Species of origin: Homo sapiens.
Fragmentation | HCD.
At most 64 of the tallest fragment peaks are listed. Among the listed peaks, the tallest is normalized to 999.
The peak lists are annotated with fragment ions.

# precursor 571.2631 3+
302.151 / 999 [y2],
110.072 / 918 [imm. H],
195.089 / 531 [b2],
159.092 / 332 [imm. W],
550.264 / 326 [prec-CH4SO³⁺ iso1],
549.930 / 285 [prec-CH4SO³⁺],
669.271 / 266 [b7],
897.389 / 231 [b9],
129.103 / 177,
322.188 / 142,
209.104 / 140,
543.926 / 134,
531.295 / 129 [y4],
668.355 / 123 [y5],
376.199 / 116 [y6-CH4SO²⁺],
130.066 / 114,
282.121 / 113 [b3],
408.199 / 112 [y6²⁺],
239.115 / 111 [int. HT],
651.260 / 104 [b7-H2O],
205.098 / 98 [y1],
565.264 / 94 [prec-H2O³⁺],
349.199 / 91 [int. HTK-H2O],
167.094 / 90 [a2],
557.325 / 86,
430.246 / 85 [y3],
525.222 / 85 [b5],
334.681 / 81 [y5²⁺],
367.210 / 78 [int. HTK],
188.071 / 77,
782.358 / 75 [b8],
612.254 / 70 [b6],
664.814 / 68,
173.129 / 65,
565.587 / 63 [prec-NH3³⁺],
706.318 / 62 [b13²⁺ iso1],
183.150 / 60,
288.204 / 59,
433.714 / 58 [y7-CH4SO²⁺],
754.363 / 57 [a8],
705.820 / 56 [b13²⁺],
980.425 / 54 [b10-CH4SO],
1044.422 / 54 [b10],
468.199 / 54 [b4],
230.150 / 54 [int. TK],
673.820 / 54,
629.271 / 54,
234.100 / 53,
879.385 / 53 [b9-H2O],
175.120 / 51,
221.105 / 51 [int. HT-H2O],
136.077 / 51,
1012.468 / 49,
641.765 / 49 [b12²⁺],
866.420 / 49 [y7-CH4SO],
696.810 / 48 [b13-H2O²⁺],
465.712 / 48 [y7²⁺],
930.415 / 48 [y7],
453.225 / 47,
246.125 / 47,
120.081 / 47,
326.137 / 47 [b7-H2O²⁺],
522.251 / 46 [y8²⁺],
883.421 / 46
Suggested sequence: HGSWGSGLDM[Oxidation]HTKPW
Confidence: 0.99
Modifications: oxidation on M10 | Elemental formula: C76H106N22O22S | Precursor mass error: +5.9 ppm | Explained intensity: 80% | Bonds covered: 13 of 14 | Residues whose order the peaks leave open: H1-G2